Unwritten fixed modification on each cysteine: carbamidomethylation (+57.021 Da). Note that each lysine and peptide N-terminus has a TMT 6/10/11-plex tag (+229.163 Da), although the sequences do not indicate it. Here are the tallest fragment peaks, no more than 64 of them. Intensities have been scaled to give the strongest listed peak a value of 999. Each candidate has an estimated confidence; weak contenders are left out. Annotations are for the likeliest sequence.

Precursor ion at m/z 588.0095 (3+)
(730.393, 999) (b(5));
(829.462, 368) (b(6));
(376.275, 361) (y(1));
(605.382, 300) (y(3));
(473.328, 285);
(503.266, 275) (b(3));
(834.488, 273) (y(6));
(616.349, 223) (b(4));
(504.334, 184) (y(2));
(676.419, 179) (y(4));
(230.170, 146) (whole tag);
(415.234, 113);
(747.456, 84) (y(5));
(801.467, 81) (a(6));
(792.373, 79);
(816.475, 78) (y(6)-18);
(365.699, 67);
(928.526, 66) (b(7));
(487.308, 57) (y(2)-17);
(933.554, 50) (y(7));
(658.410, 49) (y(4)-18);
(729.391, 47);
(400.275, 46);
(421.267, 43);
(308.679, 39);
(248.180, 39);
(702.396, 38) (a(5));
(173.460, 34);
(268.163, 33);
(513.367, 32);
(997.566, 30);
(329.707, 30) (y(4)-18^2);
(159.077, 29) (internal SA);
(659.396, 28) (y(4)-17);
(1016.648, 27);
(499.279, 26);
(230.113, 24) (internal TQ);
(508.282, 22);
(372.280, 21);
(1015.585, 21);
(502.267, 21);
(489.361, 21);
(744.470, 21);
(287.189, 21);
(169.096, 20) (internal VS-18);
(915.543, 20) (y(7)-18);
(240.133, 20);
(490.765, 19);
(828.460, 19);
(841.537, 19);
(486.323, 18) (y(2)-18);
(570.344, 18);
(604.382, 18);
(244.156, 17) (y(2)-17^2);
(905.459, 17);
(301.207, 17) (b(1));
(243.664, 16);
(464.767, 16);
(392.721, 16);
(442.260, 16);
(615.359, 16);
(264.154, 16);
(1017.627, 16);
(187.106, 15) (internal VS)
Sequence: ASDINVVSAATQK - 99%
Modified residues: only the fixed ones
Explained intensity: 75%
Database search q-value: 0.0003
Neutral mass: 1761.007 Da
Order not fixed by the main ion series: S2-D3

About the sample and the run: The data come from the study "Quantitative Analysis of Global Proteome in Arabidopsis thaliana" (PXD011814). The biological source of the sample is Arabidopsis thaliana. Sample details: material: seedling. The peptides come from proteins digested with trypsin. Spectra were acquired by HCD fragmentation; the instrument was Q Exactive.